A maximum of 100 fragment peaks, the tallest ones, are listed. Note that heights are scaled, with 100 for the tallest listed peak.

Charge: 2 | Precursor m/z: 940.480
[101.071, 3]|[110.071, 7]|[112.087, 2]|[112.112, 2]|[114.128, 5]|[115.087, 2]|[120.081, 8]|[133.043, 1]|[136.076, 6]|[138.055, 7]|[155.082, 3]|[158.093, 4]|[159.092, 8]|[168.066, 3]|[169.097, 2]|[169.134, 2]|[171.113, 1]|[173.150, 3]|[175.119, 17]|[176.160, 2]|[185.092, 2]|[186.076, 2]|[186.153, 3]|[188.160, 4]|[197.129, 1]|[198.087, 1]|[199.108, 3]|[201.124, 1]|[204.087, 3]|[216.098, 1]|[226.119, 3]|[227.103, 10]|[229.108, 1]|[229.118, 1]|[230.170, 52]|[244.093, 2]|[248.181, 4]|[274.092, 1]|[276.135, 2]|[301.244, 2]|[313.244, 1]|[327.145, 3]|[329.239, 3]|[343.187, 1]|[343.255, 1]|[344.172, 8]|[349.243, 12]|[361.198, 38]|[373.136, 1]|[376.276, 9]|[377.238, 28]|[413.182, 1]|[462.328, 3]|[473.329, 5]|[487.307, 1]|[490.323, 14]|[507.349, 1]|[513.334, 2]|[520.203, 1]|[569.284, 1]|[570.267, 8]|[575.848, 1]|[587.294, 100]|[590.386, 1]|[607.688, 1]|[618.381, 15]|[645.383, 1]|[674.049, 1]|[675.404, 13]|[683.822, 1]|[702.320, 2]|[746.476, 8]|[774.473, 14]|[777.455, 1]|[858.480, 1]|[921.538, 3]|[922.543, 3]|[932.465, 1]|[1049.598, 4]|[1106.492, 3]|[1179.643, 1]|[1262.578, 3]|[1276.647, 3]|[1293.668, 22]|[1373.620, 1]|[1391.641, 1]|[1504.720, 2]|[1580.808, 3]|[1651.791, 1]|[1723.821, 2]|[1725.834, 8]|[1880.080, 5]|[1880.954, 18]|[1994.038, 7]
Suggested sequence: [TMT6plex]-FLQGVFQEDPEWR 0.99
Backbone bonds with an ion: 11 of 12
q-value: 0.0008
Protein match: Endoplasmic reticulum aminopeptidase 2 (ERAP2, Q6P179)
Observed mass: 1878.945 Da
Residues whose order the peaks leave open: P10-E11
Peak assignments: 175.119 = y1+; 361.198 = y2+; 587.294 = y4+; 702.320 = y5+; 1106.492 = y8+; 1262.578 = y10+; 377.238 = b1+; 490.323 = b2+; 618.381 = b3+; 675.404 = b4+; 774.473 = b5+; 921.538 = b6+; 1049.598 = b7+; 1293.668 = b9+; 158.093 = y1-NH3+; 343.187 = y2-H2O+; 344.172 = y2-NH3+; 569.284 = y4-H2O+; 570.267 = y4-NH3+; 1373.620 = y11-NH3+; 1276.647 = b9-NH3+; 349.243 = a1+; 462.328 = a2+; 590.386 = a3+; 746.476 = a5+; 199.108 = int(PE-CO); 227.103 = int(PE); 276.135 = int(FQ); 373.136 = int(QED); 413.182 = int(PEW); 520.203 = int(FQED); 101.071 = imm Q; 112.087 = imm R-NH3; 120.081 = imm F; 159.092 = imm W; 230.170 = whole tag; 922.543 = b6+ iso1

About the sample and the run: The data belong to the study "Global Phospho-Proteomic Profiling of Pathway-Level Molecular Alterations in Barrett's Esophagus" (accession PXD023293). organism=Homo sapiens. Recorded for this sample: material: esophageal biopsy; multiplexed: Barrett's esophagus, paired adjacent normal and non-Barrett's control biopsies. The proteins had been digested by trypsin. These spectra were measured on Q Exactive HF-X. Where isotope peaks gave a fragment's charge, it was converted to its singly charged m/z.